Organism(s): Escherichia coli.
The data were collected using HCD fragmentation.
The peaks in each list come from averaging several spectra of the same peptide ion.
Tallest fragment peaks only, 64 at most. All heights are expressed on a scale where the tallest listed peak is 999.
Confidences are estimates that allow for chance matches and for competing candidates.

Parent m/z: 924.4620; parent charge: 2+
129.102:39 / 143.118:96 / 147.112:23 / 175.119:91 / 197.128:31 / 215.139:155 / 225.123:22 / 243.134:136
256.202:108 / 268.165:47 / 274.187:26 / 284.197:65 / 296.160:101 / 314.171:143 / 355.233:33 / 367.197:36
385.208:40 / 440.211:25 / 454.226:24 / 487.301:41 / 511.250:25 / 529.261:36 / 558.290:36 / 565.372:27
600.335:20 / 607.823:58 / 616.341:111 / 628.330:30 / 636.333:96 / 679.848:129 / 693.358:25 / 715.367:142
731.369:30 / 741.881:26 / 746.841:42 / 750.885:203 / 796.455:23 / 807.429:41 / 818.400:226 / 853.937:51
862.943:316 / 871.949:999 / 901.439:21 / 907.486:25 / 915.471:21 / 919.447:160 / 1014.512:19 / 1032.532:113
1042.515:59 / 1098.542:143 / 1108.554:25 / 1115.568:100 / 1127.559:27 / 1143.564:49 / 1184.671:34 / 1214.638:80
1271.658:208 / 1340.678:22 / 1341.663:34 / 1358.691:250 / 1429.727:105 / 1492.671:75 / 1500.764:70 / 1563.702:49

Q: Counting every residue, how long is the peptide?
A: Residue count: 17.

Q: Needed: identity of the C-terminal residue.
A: Arginine, R.

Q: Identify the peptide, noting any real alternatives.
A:
  ELAASGVM[Carbamidomethyl]LTSDENVVR	0.99

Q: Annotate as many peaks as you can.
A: 818.40 y7+ | 919.45 y8+ | 215.14 a2+ | 314.17 b3+ | 243.13 b2+ | 1032.53 y9+ | 616.34 y5+ | 296.16 b3-H2O+ | 175.12 y1+ | 487.30 y4+ | 385.21 b4+ | 529.26 b6+ | 367.20 b4-H2O+ | 628.33 b7+ | 731.37 y6+ | 274.19 y2+ | 511.25 b6-H2O+ | 454.23 b5-H2O+ | 225.12 b2-H2O+ | 901.44 y8-H2O+ | 600.34 a7+ | 1014.51 y9-H2O+

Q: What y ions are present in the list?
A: y1, y2, y4, y5, y6, y7, y8 and y9.

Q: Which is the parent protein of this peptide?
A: Modulator of FtsH protease HflK (hflK, P0ABC7), residues 142 to 158.

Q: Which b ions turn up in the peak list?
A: b2, b3, b4, b6 and b7.